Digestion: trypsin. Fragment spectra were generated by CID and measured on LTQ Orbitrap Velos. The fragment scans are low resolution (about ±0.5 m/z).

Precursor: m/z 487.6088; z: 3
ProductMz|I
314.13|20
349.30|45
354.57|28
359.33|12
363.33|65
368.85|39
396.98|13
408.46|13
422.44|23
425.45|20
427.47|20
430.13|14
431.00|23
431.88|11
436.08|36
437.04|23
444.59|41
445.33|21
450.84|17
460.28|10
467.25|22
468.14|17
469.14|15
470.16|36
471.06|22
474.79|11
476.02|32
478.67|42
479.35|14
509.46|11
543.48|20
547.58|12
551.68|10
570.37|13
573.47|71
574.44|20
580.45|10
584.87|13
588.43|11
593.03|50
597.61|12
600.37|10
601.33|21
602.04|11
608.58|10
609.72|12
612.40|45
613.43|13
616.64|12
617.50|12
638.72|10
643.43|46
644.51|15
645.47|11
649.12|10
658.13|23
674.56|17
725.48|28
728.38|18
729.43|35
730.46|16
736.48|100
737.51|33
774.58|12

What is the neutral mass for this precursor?
Neutral mass = 3 × (m/z − 1.00728) = 1459.805 Da.

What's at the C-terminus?
It is lysine (K).

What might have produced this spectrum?
KNPGTNLYEIALK (very high, 98%)

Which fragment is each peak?
573.47 y5; 736.48 y6; 368.85 y6^2+; 425.45 y7^2+; 612.40 b6; 725.48 b7; 363.33 b7^2+; 509.46 b9^2+; 658.13 b12^2+ or y12-H2O^2+; 574.44 y5 isotope; 613.43 b6 isotope; 737.51 y6 isotope

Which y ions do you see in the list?
y5, y6 and y7.

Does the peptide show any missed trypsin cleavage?
1 missed: after K1.

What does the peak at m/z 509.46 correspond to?
At m/z 509.46: b9^2+, corresponding to the first 9 residues (KNPGTNLYE), charge 2+.